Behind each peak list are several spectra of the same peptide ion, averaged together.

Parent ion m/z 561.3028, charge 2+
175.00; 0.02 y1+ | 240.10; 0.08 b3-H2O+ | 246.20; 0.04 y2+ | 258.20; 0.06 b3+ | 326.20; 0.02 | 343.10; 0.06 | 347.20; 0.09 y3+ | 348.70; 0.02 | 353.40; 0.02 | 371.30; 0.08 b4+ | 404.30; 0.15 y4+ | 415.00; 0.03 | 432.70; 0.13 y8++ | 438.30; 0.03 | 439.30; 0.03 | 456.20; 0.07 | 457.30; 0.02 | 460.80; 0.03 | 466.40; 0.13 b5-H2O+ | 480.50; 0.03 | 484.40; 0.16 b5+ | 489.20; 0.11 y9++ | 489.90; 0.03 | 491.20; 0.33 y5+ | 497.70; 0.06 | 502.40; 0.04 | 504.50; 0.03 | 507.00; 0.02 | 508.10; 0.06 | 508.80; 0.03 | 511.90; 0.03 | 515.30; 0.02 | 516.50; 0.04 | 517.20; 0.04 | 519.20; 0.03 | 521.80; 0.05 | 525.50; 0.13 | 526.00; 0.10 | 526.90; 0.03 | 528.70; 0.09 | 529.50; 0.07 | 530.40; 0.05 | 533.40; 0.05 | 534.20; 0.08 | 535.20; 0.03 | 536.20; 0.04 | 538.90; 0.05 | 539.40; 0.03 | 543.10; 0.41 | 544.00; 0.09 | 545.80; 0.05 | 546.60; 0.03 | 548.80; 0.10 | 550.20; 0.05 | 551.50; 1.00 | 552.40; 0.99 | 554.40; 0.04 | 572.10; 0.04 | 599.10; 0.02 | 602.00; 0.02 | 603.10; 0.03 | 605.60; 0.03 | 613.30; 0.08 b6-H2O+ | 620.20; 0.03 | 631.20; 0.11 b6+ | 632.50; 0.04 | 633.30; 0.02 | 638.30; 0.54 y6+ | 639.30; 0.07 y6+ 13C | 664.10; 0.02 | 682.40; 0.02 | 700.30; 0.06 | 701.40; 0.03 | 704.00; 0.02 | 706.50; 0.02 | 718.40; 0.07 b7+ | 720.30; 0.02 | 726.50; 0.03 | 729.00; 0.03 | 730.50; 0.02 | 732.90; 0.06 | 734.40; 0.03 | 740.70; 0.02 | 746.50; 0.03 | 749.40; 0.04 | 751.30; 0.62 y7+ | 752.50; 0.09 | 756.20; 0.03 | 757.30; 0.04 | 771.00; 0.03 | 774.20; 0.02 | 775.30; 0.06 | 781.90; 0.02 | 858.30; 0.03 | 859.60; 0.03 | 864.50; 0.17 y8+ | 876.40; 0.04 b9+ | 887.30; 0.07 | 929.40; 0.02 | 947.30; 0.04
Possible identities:
- GSLLLM(+15.99)SGTAR (confidence 0.99)
Chemical formula: C46H84N14O16S
Monoisotopic mass: 1120.5910 Da
Source protein: Uncharacterized protein P8A3.02c (SPAP8A3.02c, Q9UT12)
Order taken from the database: G1-S2

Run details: This one is from Schizosaccharomyces pombe. MS2 fragmentation method: CID. Fragments were measured at unit resolution, so match them within 0.5 m/z.